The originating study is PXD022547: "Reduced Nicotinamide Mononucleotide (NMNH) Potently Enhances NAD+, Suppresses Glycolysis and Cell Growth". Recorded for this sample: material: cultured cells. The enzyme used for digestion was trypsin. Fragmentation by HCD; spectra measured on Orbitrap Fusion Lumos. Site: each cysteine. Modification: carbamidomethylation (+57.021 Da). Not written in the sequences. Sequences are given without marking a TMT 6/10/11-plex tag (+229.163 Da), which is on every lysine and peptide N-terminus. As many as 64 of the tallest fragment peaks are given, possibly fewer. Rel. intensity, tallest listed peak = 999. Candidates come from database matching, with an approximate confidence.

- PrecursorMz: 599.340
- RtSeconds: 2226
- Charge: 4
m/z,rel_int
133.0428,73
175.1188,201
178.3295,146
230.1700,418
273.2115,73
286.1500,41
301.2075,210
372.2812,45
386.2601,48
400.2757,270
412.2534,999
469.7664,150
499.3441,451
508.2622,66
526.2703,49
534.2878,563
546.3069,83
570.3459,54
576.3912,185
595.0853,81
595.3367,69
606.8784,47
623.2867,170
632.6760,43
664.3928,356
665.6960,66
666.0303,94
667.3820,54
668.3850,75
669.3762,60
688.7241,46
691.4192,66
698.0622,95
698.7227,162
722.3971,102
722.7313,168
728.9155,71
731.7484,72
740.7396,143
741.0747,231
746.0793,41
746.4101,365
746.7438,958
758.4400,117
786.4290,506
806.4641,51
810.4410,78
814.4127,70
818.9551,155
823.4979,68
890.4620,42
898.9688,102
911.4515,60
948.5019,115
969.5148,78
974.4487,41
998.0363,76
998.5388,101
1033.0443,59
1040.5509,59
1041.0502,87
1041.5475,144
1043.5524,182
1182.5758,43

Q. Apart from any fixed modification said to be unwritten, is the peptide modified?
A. None to report.

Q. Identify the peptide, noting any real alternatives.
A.
1) AVVVCPKDEDYKQR (99%)

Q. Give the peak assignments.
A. imm(C(cam)) 133.0428, y1 175.1188, tag ion 230.1700, a1 273.2115, y2-NH3 286.1500, b1 301.2075, a2 372.2812, b2 400.2757, y4^2 412.2534, y5^2 469.7664, b3 499.3441, y6^2 534.2878, y9^3 546.3069, int(PKD) 570.3459, precursor-NH3^4 595.0853, precursor-NH3^4 M+1 595.3367, b7^2 606.8784, y11^3 632.6760, b8^2 664.3928, y12^3 665.6960, y12^3 M+1 666.0303, b12^3 698.0622, y13^3 698.7227, b9^2 728.9155, b5 758.4400, b10^2 786.4290, y9-NH3^2 810.4410, int(PKDED) 814.4127, y9^2 818.9551, y4 823.4979, y10-NH3^2 890.4620, y10^2 898.9688, y11^2 948.5019, y12^2 998.0363, y12^2 M+1 998.5388

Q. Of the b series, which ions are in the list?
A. b1, b2, b3, b5, b7, b8, b9, b10 and b12.

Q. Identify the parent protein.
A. Heterogeneous nuclear ribonucleoprotein U (HNRNPU, Q00839), residues 603 to 616.